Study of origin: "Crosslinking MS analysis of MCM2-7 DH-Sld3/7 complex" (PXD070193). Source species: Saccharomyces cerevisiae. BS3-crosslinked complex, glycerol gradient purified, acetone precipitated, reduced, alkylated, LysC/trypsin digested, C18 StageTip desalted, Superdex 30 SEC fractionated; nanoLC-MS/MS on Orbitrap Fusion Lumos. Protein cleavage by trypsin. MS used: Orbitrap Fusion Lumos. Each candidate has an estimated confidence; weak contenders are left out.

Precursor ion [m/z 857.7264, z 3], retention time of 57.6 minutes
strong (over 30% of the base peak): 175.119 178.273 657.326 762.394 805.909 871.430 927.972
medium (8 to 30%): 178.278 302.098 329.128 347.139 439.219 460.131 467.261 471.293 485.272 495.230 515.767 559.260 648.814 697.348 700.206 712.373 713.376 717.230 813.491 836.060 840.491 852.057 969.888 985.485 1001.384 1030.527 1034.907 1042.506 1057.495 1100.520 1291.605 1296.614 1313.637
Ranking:
* AGEDDNDIMSPLPADEEAELQRR (0.90)
PTMs: none | Chemical formula: C104H167N31O43S | Precursor error: +0.7 ppm | Matched intensity: 59% | Bond coverage: 9 of 22 | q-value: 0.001 | Protein match: DNA replication licensing factor MCM3 (MCM3, P24279) | Protein's organism: Saccharomyces cerevisiae | Measured neutral mass: 2570.157 Da | Residues the ladder does not order: A1-D5, P11-L12, P13-D15, E16-R22
Ions assigned: y15^2+ = 871.43, y16^2+ = 927.97, y14^2+ = 805.91, y13^2+ = 762.39, y11^2+ = 657.33, y1 = 175.12, y17^2+ = 985.49, y11-NH3 = 1296.61, y8^2+ = 515.77, y18^2+ = 1042.51, DDND internal = 460.13, y11-NH3^2+ = 648.81, y8 = 1030.53, b7-NH3 = 700.21, GED internal = 302.10, b7 = 717.23, precursor-NH3^3+ = 852.06, y11 = 1313.64